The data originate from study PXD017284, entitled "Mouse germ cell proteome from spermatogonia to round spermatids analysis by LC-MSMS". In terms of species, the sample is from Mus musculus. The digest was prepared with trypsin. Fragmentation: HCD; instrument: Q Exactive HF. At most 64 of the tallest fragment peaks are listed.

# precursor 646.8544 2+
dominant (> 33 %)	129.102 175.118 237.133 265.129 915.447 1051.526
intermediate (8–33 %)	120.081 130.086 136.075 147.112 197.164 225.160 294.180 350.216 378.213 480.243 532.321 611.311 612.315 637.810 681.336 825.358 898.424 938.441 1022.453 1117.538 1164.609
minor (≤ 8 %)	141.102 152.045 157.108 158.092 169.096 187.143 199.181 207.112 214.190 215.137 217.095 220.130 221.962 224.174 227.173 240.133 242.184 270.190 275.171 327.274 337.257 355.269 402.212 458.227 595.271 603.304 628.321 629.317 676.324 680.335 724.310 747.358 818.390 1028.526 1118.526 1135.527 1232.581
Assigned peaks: [(120.081, "imm F"), (129.102, "y1-H2O+"), (130.086, "y1-NH3+"), (147.112, "y1+"), (214.190, "a2+"), (224.174, "b2-H2O+"), (225.160, "b2-NH3+"), (242.184, "b2+"), (294.180, "y2+"), (327.274, "a3+"), (337.257, "b3-H2O+"), (355.269, "b3+"), (480.243, "y4+"), (595.271, "y5+"), (724.310, "y6+"), (825.358, "y7+"), (938.441, "y8+"), (1051.526, "y9+"), (1164.609, "y10+")]
Rank 1: KIIITEDGEFK
Match confidence: 0.99
Competing matches: none
Modified residues: none; Monoisotopic mass: 1291.7024 Da; Backbone bonds with an ion: 9 of 10; Observed mass: 1291.694 Da; Residues the ladder does not order: G8-E9